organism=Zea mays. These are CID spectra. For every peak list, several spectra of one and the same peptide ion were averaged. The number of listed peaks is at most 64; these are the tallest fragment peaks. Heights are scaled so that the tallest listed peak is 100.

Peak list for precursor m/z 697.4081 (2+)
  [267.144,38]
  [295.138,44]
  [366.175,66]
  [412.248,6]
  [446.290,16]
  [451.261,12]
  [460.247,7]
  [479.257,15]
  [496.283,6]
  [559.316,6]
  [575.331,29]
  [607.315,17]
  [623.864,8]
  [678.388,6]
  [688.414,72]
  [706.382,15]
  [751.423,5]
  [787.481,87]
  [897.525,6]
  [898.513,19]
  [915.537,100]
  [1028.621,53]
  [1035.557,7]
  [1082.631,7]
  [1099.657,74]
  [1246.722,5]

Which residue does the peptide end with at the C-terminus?
The residue is lysine (K).

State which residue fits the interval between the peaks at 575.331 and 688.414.
Measured gap 113.083 versus residue mass 113.084: a match to leucine or isoleucine (L/I).

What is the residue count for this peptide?
A total of 12 residues.

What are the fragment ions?
a2: 267.144
b2: 295.138
b3: 366.175
internal-ALQV: 412.248
y4: 446.290
a4: 451.261
internal-FALQ: 460.247
b4: 479.257
y5: 575.331
b5: 607.315
y11++: 623.864
a6: 678.388
y6: 688.414
b6: 706.382
y7: 787.481
y8-H2O: 897.525
y8-NH3: 898.513
y8: 915.537
y9: 1028.621
y10-NH3: 1082.631
y10: 1099.657
y11: 1246.722

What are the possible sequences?
#1 FFALQVLESVIK	99%

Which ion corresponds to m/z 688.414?
Peak m/z 688.414 -> y6: the last 6 residues (LESVIK), charge 1+.

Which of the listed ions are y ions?
y4, y5, y6, y7, y8, y9, y10 and y11.